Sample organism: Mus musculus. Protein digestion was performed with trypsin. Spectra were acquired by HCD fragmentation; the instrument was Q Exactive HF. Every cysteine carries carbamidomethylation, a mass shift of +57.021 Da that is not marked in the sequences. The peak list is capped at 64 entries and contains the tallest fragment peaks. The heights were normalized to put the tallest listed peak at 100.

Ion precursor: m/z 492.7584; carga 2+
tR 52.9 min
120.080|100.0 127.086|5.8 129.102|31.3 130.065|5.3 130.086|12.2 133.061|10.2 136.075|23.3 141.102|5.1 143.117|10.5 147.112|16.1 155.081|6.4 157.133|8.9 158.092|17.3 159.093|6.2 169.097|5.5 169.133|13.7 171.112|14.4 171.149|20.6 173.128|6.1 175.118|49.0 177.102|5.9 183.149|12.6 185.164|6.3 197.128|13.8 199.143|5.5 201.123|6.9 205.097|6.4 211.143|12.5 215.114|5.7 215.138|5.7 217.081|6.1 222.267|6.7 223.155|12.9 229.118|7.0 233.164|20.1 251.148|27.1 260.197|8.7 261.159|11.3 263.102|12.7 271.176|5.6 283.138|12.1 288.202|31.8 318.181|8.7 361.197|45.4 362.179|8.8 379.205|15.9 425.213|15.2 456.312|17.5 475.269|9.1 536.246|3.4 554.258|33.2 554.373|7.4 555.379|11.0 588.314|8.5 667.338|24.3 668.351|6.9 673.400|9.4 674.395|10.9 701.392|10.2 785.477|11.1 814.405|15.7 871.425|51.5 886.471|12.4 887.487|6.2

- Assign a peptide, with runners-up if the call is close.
  IGFIESYR
Confidence: 99%

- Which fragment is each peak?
  175.12 [y1] | 425.21 [y3] | 554.26 [y4] | 667.34 [y5] | 814.41 [y6] | 871.43 [y7] | 171.11 [b2] | 318.18 [b3] | 158.09 [y1-NH3] | 536.25 [y4-H2O] | 143.12 [a2] | 120.08 [F immonium] | 136.08 [Y immonium]

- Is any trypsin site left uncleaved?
  None present.

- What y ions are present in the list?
  y1, y3, y4, y5, y6 and y7.

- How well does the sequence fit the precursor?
  Referenced to the computed m/z of 492.7611, the error is -5.5 ppm.

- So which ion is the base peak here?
  Identity of m/z 120.080: F immonium - the immonium ion of phenylalanine.